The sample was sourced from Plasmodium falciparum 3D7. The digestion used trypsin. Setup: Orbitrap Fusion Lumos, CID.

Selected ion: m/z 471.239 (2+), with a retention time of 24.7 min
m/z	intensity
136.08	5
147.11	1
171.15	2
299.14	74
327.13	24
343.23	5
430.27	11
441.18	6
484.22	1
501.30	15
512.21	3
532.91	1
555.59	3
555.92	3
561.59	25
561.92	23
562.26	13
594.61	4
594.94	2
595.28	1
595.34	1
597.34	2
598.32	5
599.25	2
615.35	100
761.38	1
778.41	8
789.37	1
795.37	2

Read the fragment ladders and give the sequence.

The precursor appears at m/z 471.239 with charge 2+; its neutral mass is 940.463 Da.

Beginning at water plus a proton (19.018), read the y ions from the C-terminus:
y1 147.11: +128.09 = K
y3 343.23: +196.12 = perhaps P + V (order unknown)
y4 430.27: +87.04 = S
y5 501.30: +71.03 = A
y6 615.35: +114.05 = N
y7 778.41: +163.06 = Y
Interval from the last y ion to the full peptide (MH+): 163.06 = Y

b ladder from the N-terminus, baseline proton = 1.007:
b2 327.13: +326.12 = perhaps Y + Y
b3 441.18: +114.05 = N
b4 512.21: +71.03 = A
b5 599.25: +87.04 = S
b7 795.37: +196.12 = perhaps P + V (order unknown)
Last b ion to whole peptide (MH+, less water): 128.09 = K

Reading, N- to C-terminus: YYNAS[196.12 Da]K (unresolved stretches are given as masses).

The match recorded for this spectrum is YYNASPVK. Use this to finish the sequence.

PV weighs 196.121, for the gap of 196.12.
The whole peptide comes to 940.465 Da, against 940.463 measured.

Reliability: near certain, 99%
Matched peaks: 147.11 y1; 343.23 y3; 430.27 y4; 501.30 y5; 615.35 y6; 778.41 y7; 327.13 b2; 441.18 b3; 512.21 b4; 599.25 b5; 795.37 b7; 597.34 y6-H2O; 598.32 y6-NH3; 761.38 y7-NH3; 299.14 a2; 484.22 a4; 136.08 imm. Y